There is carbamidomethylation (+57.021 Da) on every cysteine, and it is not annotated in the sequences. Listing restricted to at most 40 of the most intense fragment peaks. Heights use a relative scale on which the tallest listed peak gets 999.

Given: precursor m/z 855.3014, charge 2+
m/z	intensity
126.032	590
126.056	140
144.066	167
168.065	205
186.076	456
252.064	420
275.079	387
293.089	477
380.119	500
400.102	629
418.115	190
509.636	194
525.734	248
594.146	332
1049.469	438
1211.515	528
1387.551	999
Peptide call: none found

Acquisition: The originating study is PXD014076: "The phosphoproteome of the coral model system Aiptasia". Source organism: Exaiptasia diaphana. Experimental condition: material: whole anemones; extract: TiO2 phosphopeptide enrichment after high pH fractionation. The proteins underwent trypsin digestion. Note that fragments of known charge are reported as if singly charged.